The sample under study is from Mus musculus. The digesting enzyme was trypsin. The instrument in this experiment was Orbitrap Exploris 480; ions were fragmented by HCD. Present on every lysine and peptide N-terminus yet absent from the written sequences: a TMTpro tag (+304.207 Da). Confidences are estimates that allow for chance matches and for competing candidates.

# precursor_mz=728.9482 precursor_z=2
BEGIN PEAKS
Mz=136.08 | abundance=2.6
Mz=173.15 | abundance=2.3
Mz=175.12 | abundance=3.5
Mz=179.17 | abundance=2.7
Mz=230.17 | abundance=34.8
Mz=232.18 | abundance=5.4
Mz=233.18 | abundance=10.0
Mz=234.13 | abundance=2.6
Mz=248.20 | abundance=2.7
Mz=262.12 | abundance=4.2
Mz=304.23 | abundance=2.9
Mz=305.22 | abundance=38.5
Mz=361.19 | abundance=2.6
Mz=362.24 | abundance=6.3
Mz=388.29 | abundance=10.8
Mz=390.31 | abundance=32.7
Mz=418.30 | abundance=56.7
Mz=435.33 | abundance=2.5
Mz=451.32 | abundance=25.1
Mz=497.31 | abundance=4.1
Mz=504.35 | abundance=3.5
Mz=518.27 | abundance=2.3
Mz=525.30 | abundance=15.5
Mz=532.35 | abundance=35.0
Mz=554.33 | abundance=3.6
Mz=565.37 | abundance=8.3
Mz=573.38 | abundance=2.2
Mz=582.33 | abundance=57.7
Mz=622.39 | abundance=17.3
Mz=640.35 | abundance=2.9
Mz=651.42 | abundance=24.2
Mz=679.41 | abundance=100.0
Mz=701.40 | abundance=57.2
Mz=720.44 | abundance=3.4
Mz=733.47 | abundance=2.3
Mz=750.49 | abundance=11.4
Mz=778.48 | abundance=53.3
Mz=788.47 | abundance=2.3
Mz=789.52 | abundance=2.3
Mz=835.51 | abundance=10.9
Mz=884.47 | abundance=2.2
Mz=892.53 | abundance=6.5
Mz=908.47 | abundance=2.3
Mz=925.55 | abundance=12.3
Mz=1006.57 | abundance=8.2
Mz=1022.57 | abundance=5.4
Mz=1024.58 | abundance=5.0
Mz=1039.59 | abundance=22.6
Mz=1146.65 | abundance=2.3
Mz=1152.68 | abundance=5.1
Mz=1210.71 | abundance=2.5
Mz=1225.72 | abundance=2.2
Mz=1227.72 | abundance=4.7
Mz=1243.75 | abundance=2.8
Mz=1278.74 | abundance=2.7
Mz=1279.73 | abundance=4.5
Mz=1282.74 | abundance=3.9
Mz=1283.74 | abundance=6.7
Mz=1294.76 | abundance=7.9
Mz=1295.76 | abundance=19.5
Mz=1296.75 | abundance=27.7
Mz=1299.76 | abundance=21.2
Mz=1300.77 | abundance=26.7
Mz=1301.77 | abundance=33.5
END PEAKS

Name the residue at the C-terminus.
Lysine, written K.

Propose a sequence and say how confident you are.
1) INFVGGNK (confidence 99%)

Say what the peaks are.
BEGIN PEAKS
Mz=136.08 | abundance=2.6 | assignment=unassigned
Mz=173.15 | abundance=2.3 | assignment=unassigned
Mz=175.12 | abundance=3.5 | assignment=unassigned
Mz=179.17 | abundance=2.7 | assignment=unassigned
Mz=230.17 | abundance=34.8 | assignment=unassigned
Mz=232.18 | abundance=5.4 | assignment=unassigned
Mz=233.18 | abundance=10.0 | assignment=unassigned
Mz=234.13 | abundance=2.6 | assignment=NF-CO internal
Mz=248.20 | abundance=2.7 | assignment=unassigned
Mz=262.12 | abundance=4.2 | assignment=NF internal
Mz=304.23 | abundance=2.9 | assignment=unassigned
Mz=305.22 | abundance=38.5 | assignment=intact tag
Mz=361.19 | abundance=2.6 | assignment=NFV internal
Mz=362.24 | abundance=6.3 | assignment=unassigned
Mz=388.29 | abundance=10.8 | assignment=unassigned
Mz=390.31 | abundance=32.7 | assignment=a_1
Mz=418.30 | abundance=56.7 | assignment=b_1
Mz=435.33 | abundance=2.5 | assignment=unassigned
Mz=451.32 | abundance=25.1 | assignment=y_1
Mz=497.31 | abundance=4.1 | assignment=unassigned
Mz=504.35 | abundance=3.5 | assignment=a_2
Mz=518.27 | abundance=2.3 | assignment=unassigned
Mz=525.30 | abundance=15.5 | assignment=unassigned
Mz=532.35 | abundance=35.0 | assignment=b_2
Mz=554.33 | abundance=3.6 | assignment=unassigned
Mz=565.37 | abundance=8.3 | assignment=y_2
Mz=573.38 | abundance=2.2 | assignment=unassigned
Mz=582.33 | abundance=57.7 | assignment=unassigned
Mz=622.39 | abundance=17.3 | assignment=y_3
Mz=640.35 | abundance=2.9 | assignment=unassigned
Mz=651.42 | abundance=24.2 | assignment=a_3
Mz=679.41 | abundance=100.0 | assignment=b_3
Mz=701.40 | abundance=57.2 | assignment=unassigned
Mz=720.44 | abundance=3.4 | assignment=prec-NH3++
Mz=733.47 | abundance=2.3 | assignment=unassigned
Mz=750.49 | abundance=11.4 | assignment=a_4
Mz=778.48 | abundance=53.3 | assignment=b_4
Mz=788.47 | abundance=2.3 | assignment=unassigned
Mz=789.52 | abundance=2.3 | assignment=unassigned
Mz=835.51 | abundance=10.9 | assignment=b_5
Mz=884.47 | abundance=2.2 | assignment=unassigned
Mz=892.53 | abundance=6.5 | assignment=b_6
Mz=908.47 | abundance=2.3 | assignment=unassigned
Mz=925.55 | abundance=12.3 | assignment=y_6
Mz=1006.57 | abundance=8.2 | assignment=b_7
Mz=1022.57 | abundance=5.4 | assignment=y_7-NH3
Mz=1024.58 | abundance=5.0 | assignment=unassigned
Mz=1039.59 | abundance=22.6 | assignment=y_7
Mz=1146.65 | abundance=2.3 | assignment=unassigned
Mz=1152.68 | abundance=5.1 | assignment=unassigned
Mz=1210.71 | abundance=2.5 | assignment=unassigned
Mz=1225.72 | abundance=2.2 | assignment=unassigned
Mz=1227.72 | abundance=4.7 | assignment=unassigned
Mz=1243.75 | abundance=2.8 | assignment=unassigned
Mz=1278.74 | abundance=2.7 | assignment=unassigned
Mz=1279.73 | abundance=4.5 | assignment=unassigned
Mz=1282.74 | abundance=3.9 | assignment=unassigned
Mz=1283.74 | abundance=6.7 | assignment=unassigned
Mz=1294.76 | abundance=7.9 | assignment=unassigned
Mz=1295.76 | abundance=19.5 | assignment=unassigned
Mz=1296.75 | abundance=27.7 | assignment=unassigned
Mz=1299.76 | abundance=21.2 | assignment=unassigned
Mz=1300.77 | abundance=26.7 | assignment=unassigned
Mz=1301.77 | abundance=33.5 | assignment=unassigned
END PEAKS

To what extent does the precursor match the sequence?
From the calculated m/z, 728.9420, an error of +8.5 ppm follows.

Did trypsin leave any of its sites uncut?
Missed sites: 0.

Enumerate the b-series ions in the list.
b1, b2, b3, b4, b5, b6 and b7.